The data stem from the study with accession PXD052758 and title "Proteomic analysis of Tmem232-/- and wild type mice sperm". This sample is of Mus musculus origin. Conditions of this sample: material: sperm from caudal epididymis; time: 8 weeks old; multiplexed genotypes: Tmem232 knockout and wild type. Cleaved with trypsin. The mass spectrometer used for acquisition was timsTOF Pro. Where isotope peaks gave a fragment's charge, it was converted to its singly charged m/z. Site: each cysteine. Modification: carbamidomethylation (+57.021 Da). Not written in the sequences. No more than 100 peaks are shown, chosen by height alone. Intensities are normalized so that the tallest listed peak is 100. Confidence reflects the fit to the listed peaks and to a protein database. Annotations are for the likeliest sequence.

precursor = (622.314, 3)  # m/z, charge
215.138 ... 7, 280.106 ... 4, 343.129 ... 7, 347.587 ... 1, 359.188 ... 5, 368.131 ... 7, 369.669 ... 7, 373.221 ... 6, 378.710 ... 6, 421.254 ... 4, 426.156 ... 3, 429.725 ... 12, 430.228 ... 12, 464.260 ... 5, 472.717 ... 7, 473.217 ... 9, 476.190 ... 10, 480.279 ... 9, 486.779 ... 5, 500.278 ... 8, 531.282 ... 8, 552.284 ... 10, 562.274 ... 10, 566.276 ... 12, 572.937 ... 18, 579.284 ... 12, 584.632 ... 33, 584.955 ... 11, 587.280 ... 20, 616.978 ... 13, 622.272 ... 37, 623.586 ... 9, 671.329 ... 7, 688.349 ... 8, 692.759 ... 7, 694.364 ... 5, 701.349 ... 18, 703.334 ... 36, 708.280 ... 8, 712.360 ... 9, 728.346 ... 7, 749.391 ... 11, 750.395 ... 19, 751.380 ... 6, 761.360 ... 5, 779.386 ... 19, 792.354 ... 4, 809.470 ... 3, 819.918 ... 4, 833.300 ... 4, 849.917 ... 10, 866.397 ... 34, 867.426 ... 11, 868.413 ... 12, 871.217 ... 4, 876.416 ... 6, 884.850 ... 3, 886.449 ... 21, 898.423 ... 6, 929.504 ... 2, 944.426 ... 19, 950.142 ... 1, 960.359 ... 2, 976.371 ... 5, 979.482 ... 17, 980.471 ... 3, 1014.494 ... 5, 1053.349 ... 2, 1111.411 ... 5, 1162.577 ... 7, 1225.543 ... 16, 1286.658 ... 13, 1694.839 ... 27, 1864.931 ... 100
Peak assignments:
internal-LGHI 421.254
b5 464.260
b10²⁺ 500.278
y4 531.282
b6 579.284
y10²⁺ 587.280
y12²⁺ 701.349
y6 703.334
b8 749.391
y14²⁺ 779.386
y7 866.397
y16-H2O²⁺ 867.426
y16²⁺ 876.416
b9 886.449
y8 979.482
b11 1162.577
y11 1286.658
y15 1694.839
precursor 1864.931
Top hit: LGHGVDLGHIYGDNLER
Probability: 99%
Molecular formula: C81H125N25O26
Calculated monoisotopic mass: 1863.9228 Da
Bonds covered: 11 of 16
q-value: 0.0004
Protein match: Prostaglandin G/H synthase 1 (Ptgs1, P22437)
Precursor neutral mass: 1863.920 Da
Specificity: one end was not made by the enzyme